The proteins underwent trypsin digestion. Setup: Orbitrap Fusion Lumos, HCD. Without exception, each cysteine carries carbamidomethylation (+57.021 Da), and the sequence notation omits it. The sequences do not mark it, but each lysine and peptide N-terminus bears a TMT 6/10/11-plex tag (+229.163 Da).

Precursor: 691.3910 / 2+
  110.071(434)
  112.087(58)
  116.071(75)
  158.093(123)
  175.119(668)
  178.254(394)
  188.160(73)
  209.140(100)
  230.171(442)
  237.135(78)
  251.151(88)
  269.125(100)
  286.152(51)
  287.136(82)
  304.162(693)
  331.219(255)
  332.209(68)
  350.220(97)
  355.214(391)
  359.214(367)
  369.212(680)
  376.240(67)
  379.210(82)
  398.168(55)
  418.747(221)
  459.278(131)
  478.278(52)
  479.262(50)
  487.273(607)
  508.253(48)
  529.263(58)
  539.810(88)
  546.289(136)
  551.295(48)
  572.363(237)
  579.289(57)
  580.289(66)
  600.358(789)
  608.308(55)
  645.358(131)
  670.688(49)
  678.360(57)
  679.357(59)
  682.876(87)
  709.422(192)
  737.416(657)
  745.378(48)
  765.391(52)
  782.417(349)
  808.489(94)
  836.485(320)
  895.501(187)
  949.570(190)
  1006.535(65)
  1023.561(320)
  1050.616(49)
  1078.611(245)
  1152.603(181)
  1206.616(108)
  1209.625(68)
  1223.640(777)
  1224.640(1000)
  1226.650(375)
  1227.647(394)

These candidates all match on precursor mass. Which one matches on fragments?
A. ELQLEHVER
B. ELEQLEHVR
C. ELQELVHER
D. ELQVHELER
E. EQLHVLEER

E fits best.

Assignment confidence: 0.99
Peaks accounted for:
mz,ion
110.071,immonium H
112.087,immonium R-NH3
158.093,y1-NH3
175.119,y1
209.140,internal HV-CO
230.171,cleaved tag
237.135,internal HV
251.151,internal LH
286.152,y2-H2O
287.136,y2-NH3
304.162,y2
331.219,a1
350.220,internal LHV
359.214,b1
369.212,b4 2+
379.210,internal QLH
418.747,b5 2+
459.278,a2
478.278,internal QLHV
479.262,internal HVLE
487.273,b2
529.263,y4-NH3
539.810,b7 2+
546.289,y4
572.363,a3
600.358,b3
645.358,y5
682.876,prec-NH3 2+
709.422,a4
737.416,b4
765.391,y6-NH3
782.417,y6
808.489,a5
836.485,b5
895.501,y7
949.570,b6
1006.535,y8-NH3
1023.561,y8
1050.616,a7
1078.611,b7